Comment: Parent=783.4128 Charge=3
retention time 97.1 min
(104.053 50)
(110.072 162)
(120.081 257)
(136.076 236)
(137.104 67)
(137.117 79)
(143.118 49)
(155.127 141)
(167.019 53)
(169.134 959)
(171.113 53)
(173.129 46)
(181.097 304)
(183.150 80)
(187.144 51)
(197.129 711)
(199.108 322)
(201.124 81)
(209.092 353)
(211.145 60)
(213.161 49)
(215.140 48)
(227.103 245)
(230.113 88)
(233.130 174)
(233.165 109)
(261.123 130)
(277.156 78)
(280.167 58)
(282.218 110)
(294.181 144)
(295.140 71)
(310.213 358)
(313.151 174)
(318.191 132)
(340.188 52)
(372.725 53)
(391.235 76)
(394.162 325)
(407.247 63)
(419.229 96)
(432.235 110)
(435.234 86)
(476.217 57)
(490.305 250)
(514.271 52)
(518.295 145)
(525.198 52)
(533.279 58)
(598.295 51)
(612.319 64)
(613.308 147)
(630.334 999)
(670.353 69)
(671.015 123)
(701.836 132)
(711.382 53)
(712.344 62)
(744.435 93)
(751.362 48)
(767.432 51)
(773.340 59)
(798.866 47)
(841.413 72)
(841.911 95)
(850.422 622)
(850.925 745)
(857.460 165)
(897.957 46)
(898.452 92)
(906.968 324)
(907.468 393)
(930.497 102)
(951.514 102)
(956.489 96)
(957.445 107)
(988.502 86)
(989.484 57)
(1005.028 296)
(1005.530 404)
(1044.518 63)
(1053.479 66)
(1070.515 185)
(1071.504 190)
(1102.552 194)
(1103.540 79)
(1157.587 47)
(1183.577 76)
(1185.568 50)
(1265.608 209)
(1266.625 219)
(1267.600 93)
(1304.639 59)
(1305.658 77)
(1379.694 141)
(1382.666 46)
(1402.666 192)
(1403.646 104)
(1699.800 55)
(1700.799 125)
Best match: EPIPVLPTVHYNMGGIPTNYK[Label:13C(6)15N(2)] [99%]
Modifications: a heavy SILAC label on K21; Chemical formula: C102[13C]6H166N24[15N]2O30S; Precursor mass error: +1.7 ppm; Measured neutral mass: 2347.217 Da
Explained peaks: 104.053 [immonium M], 110.072 [immonium H], 136.076 [immonium Y], 137.117 [y1-H2O], 155.127 [y1], 199.108 [a2], 209.092 [b2-H2O], 227.103 [b2], 295.140 [int(PTN-H2O)], 310.213 [int(IPV)], 313.151 [int(PTN)], 318.191 [y2], 340.188 [b3], 419.229 [b4-H2O], 432.235 [y3], 435.234 [int(PTVH)], 476.217 [int(PTNY)], 518.295 [b5-H2O], 533.279 [y4], 598.295 [int(PTVHY)], 612.319 [y5-H2O], 613.308 [y5-NH3], 630.334 [y5], 670.353 [y18+++], 701.836 [y12++], 712.344 [int(PTVHYN)], 751.362 [y13++], 841.413 [y15-H2O++], 841.911 [y15-NH3++], 850.422 [y15++], 850.925 [y15++ 13C], 857.460 [y8], 897.957 [y16-H2O++], 898.452 [y16-NH3++], 906.968 [y16++], 907.468 [y16++ 13C], 956.489 [y17++], 988.502 [y9], 1005.028 [y18++], 1005.530 [y18++ 13C], 1102.552 [y10], 1265.608 [y11], 1402.666 [y12]

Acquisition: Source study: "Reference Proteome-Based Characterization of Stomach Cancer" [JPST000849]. The sample originates from Homo sapiens. Conditions of this sample: strain: SNU-1; material: cells; health: stomach cancer; fraction: fraction 7. Digestion enzyme: trypsin. The mass spectrometer used was Q Exactive, with HCD as the fragmentation method.